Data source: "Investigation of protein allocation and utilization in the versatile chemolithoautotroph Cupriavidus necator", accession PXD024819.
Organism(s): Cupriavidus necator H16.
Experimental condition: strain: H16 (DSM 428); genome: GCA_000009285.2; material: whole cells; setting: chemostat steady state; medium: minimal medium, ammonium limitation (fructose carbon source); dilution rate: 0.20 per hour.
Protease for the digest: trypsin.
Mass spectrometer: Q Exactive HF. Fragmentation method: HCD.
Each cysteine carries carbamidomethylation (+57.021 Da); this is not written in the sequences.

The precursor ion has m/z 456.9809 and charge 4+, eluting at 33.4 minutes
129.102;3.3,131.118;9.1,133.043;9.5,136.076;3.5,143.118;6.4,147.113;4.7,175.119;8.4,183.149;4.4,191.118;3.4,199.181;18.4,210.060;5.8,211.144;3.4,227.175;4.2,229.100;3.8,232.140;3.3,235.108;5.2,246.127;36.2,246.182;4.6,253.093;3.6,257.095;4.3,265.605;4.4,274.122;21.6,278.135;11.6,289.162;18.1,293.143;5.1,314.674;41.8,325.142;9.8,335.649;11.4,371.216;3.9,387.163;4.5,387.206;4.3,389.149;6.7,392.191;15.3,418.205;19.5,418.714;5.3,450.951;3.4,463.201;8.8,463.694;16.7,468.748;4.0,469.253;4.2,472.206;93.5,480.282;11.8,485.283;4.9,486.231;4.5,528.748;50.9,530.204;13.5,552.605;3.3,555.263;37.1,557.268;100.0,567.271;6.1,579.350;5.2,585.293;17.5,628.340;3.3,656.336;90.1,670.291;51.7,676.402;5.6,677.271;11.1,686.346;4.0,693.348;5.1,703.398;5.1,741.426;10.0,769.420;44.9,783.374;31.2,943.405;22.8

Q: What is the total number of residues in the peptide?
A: 16 residues.

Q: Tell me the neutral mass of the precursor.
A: By the relation M = (m/z − 1.00728) × 4, M is 1823.894 Da.

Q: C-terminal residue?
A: The residue is arginine (R).

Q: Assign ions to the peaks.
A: 175.119 -> y(1) +R; 232.140 -> y(2) +G; 289.162 -> y(3) +G; 418.205 -> y(4) +E; 555.263 -> y(5) +H; 278.135 -> y(5)(2+); 670.291 -> y(6) +D; 335.649 -> y(6)(2+); 783.374 -> y(7) +I; 392.191 -> y(7)(2+); 943.405 -> y(8) +C; 472.206 -> y(8)(2+); 528.748 -> y(9)(2+) +I; 585.293 -> y(10)(2+) +L; 557.268 -> b(5); 656.336 -> b(6) +V; 769.420 -> b(7) +L; 463.201 -> y(8)-H2O(2+); 463.694 -> y(8)-NH3(2+); 143.118 -> a(2); 628.340 -> a(6); 741.426 -> a(7); 199.181 -> internal LI-CO; 227.175 -> internal LI; 246.127 -> internal IC-CO; 253.093 -> internal DH; 274.122 -> internal IC; 387.163 -> internal RDD; 387.206 -> internal LIC; 389.149 -> internal CID; 486.231 -> internal VRDD; 133.043 -> imm. C(cam)

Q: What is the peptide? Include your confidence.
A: AVRDDVLICIDHEGGR (0.99)

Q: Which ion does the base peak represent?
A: m/z 557.268 is identified as b(5), representing the first 5 residues (AVRDD), charge 1+.

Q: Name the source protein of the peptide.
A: Beta-hexosaminidase (nagZ, Q0K8N8), residues 60 to 75.

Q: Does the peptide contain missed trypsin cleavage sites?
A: Missed cleavages: 1; C-terminal to R3.

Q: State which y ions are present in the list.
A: y1, y2, y3, y4, y5, y6, y7, y8, y9 and y10.